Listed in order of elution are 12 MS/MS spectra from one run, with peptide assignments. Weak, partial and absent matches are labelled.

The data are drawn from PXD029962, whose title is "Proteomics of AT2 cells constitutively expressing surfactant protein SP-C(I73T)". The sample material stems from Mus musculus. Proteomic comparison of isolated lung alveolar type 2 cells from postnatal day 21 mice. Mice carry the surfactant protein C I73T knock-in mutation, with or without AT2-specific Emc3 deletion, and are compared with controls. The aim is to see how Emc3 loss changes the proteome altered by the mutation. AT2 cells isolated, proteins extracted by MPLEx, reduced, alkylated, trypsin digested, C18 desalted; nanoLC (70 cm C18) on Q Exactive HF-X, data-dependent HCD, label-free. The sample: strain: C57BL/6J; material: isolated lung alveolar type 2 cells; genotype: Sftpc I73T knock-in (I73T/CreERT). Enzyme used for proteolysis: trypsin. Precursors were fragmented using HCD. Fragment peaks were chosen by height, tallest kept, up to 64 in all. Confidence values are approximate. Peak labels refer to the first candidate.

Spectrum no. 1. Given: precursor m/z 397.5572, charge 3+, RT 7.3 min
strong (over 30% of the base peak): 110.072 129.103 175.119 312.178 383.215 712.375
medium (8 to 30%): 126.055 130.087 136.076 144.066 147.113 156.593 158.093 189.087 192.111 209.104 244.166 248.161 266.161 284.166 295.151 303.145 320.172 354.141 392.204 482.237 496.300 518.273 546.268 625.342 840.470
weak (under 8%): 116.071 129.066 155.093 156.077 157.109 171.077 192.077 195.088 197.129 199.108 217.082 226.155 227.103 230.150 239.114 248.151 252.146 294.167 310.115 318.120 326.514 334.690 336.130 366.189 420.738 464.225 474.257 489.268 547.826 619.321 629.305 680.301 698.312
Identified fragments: no ion series assigned
Potential peptides: no peptide assigned
Part of the spectrum fits: DTHKSEIAHR (3+), giving y1 at 175.119, b2 at 217.082, y2 at 312.178, b3 at 354.141, y3 at 383.215, b4 at 482.237, y4 at 496.300, y5 at 625.342, b6 at 698.312, y6 at 712.375, y7 at 840.470

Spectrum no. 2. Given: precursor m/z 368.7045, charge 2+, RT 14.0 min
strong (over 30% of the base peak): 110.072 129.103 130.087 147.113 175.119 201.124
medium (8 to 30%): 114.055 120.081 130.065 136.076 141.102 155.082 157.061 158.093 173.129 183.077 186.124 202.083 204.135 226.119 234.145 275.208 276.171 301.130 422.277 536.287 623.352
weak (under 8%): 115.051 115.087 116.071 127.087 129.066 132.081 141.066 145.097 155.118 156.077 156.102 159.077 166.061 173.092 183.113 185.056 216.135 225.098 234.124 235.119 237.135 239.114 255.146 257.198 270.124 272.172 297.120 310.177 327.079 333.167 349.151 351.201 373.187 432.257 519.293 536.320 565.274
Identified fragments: no ion series assigned
Potential peptides: unknown

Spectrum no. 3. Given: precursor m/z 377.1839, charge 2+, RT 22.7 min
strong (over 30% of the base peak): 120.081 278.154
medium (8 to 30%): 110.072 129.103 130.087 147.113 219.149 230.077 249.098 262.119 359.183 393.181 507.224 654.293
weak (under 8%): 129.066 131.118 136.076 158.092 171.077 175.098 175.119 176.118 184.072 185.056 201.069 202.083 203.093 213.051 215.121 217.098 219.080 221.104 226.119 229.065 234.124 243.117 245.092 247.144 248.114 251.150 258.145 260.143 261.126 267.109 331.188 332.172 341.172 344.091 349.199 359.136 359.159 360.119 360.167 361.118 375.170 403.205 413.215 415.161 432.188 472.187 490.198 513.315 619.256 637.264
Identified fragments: no ion series assigned
Potential peptides: none found

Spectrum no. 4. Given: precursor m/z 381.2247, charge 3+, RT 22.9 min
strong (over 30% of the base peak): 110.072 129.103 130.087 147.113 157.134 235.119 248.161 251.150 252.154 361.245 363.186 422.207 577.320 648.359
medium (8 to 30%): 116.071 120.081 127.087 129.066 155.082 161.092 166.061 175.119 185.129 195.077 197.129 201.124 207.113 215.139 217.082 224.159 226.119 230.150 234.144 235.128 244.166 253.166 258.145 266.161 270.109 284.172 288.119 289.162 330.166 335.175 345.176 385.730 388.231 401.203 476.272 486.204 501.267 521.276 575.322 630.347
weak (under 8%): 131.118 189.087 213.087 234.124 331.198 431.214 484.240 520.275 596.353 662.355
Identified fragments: y1 +K at 147.113, y2 +P at 244.166, b2 +EK at 258.145, b3 +S at 345.176, y1-H2O at 129.103, y1-NH3 at 130.087, a2 at 230.150
Potential peptides: {"EKSALIQQPK": "less likely, 20%", "QLLSNQPLTK": "less likely, 5%"}
The evidence is split between these peptides.

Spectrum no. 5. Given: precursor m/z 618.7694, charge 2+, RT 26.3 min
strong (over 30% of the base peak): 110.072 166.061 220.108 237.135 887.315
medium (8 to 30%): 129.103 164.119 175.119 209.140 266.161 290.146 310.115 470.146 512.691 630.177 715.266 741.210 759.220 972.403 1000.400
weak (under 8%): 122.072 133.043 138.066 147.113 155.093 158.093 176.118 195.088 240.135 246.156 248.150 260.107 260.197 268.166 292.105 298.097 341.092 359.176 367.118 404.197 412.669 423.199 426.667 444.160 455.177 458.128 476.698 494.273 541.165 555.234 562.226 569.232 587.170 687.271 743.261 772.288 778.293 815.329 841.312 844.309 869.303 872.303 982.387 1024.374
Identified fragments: no ion series assigned
Potential peptides: unknown

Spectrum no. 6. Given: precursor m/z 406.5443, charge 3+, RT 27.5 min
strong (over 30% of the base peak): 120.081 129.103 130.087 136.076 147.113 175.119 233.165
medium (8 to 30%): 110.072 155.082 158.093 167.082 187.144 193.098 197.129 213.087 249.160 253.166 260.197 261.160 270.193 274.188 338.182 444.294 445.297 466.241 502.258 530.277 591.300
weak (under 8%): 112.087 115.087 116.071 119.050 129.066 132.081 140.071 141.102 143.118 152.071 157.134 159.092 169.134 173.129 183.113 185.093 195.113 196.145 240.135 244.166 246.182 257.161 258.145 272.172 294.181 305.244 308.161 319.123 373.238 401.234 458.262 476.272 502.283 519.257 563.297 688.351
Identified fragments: y1 +K at 147.113, y2 +V at 246.182, y4 +ET at 476.272, y5 +D at 591.300, y6 +P at 688.351, b2 +IR at 270.193, b3 +M at 401.234, b4 +E at 530.277, y1-H2O at 129.103, y1-NH3 at 130.087, y4-H2O at 458.262, b2-NH3 at 253.166, a3 at 373.238, a4 at 502.283, imm. R-NH3 at 112.087
Potential peptides: {"IRMEPDETVK": "highly likely, 95%"}
Explained intensity: 33%; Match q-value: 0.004; Organism: Mus musculus

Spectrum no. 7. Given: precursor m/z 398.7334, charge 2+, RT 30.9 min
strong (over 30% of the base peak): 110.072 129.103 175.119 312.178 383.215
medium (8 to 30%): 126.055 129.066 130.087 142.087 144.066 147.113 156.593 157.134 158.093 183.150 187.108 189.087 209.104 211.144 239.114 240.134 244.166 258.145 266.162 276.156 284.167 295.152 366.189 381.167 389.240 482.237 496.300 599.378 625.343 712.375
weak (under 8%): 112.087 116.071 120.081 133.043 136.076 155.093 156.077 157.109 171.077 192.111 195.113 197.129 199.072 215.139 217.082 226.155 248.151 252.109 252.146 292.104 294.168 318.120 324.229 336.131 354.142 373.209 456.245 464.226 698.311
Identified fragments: y1 +K at 147.113, y2 +P at 244.166, b2 +KP at 226.155, b4 +TE at 456.245, y1-H2O at 129.103, y1-NH3 at 130.087
Potential peptides: {"KPTEPPK": "less likely, 30%"}
Probably co-isolated: DTHKSEIAHR (3+), giving y1 at 175.119, b2 at 217.082, y2 at 312.178, b3 at 354.142, y3 at 383.215, b4 at 482.237, y4 at 496.300, y5 at 625.343, b6 at 698.311, y6 at 712.375

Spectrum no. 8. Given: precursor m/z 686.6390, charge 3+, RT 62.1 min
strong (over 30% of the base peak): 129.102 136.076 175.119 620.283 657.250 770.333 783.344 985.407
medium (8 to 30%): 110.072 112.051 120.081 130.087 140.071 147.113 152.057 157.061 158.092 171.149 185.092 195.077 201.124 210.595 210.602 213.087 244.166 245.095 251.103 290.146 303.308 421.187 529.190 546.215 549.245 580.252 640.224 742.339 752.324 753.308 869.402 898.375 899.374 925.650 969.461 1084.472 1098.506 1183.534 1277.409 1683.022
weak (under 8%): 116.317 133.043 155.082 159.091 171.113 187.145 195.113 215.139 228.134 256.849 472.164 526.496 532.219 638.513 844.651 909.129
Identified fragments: no ion series assigned
Potential peptides: not identified

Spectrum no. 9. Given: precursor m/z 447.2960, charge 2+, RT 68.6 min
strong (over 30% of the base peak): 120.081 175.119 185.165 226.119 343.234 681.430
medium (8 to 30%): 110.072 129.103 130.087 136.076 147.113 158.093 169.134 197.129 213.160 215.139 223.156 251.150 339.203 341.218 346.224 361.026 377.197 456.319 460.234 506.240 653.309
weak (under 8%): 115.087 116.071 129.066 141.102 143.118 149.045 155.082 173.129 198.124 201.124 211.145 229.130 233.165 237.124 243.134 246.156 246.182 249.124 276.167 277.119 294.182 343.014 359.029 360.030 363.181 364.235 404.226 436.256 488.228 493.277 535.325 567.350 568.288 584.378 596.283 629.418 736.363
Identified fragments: y1 +K at 147.113, y2 +V at 246.182, y3 +P at 343.234, y4 +I at 456.319, y5 +Q at 584.378, y6 +P at 681.430, y6 2+ at 341.218, b2 +VL at 213.160, y1-H2O at 129.103, y1-NH3 at 130.087, y5-NH3 at 567.350, a2 at 185.165, int(LPQ) at 339.203, int(PQIP) at 436.256, int(PQIPV) at 535.325
Potential peptides: {"VLPQIPVK": "highly likely, 95%"}
Explained intensity: 34%; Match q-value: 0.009; Organism: Mus musculus

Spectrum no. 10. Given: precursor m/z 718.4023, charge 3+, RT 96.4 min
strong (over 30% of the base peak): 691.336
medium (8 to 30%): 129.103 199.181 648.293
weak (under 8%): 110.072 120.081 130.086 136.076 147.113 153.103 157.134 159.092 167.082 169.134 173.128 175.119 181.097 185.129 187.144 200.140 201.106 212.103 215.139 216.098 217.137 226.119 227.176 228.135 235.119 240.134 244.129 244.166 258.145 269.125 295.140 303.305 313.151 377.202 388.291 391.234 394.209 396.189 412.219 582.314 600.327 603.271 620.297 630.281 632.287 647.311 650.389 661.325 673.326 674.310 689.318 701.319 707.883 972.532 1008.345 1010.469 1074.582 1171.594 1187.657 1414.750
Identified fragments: y1 +K at 147.113, y2 +P at 244.166, y8 at 972.532, y12 at 1414.750, y12 2+ at 707.883, b2 +II at 227.176, y1-H2O at 129.103, y1-NH3 at 130.086, a2 at 199.181, imm. Y at 136.076
Potential peptides: {"IITPNTVPMLTPRPYSQPK": "more likely than not, 70%"}

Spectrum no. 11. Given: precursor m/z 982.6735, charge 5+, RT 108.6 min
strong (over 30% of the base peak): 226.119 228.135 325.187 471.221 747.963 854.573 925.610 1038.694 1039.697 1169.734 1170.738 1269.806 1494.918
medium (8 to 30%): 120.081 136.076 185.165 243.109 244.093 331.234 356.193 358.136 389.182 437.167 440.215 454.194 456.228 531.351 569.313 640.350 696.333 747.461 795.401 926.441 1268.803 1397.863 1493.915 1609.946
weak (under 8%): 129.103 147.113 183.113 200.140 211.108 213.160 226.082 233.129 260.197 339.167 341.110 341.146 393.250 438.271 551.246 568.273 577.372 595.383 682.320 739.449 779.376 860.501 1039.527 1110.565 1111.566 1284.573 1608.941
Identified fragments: no ion series assigned
Potential peptides: no reliable match

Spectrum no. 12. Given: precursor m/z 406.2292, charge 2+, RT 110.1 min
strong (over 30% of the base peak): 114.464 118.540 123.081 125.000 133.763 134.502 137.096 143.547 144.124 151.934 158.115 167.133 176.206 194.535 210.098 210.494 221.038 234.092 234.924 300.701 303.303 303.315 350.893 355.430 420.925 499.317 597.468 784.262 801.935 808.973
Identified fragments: no ion series assigned
Potential peptides: unassigned